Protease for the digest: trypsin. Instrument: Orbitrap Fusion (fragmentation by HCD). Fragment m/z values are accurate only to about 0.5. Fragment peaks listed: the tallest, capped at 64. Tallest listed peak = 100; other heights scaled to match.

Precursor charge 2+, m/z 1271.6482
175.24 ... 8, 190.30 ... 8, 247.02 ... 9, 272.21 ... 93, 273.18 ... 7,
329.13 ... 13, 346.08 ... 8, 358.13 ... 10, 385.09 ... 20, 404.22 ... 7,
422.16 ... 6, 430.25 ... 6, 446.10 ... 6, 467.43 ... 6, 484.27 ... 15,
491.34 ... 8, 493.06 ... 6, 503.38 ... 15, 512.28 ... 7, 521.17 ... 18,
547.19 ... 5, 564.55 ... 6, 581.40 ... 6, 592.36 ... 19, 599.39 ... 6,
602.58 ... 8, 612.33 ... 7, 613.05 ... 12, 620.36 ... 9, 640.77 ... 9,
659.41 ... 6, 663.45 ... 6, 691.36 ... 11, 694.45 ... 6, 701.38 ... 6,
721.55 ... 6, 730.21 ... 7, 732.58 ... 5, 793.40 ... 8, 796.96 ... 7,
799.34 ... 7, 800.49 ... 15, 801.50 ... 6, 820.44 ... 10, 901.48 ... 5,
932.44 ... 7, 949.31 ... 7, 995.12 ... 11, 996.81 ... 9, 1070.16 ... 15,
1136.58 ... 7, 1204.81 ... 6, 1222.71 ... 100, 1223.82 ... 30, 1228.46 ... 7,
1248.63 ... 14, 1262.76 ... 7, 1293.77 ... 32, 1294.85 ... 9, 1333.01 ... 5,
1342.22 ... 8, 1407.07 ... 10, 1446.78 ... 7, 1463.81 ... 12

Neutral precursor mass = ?
Using (m/z − 1.00728) × 2, the mass is 2541.282 Da.

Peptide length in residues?
Residues: 23.

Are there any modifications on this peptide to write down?
The answer is no.

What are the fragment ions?
175.24 = y(1) | 272.21 = y(2) | 385.09 = y(3) | 484.27 = y(4) | 612.33 = y(5) | 800.49 = y(7) | 996.81 = y(9) | 1222.71 = y(11) | 1293.77 = y(12) | 1463.81 = y(14) | 732.58 = y(14)²⁺ | 358.13 = b(3) | 521.17 = b(4) | 620.36 = b(5) | 691.36 = b(6) | 820.44 = b(7) | 1136.58 = b(10) | 467.43 = y(4)-NH3 | 1204.81 = y(11)-H2O | 1446.78 = y(14)-NH3 | 503.38 = b(4)-H2O | 592.36 = a(5) | 663.45 = a(6) | 1262.76 = p-H2O²⁺ | 801.50 = y(7)+i | 1223.82 = y(11)+i | 1294.85 = y(12)+i

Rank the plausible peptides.
VEEYVAEQMGLAPEPVSTQVIPR
Estimated confidence: secure
Other possibilities: none

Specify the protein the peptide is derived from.
Adenylosuccinate lyase (KEC54_04990, A0AAX3WLQ6), residues 197 to 219 (shared; other genes: 2).

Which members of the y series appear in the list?
y1, y2, y3, y4, y5, y7, y9, y11, y12 and y14.

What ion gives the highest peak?
Peak at m/z 1222.71, assigned y(11): the last 11 residues (PEPVSTQVIPR), charge 1+.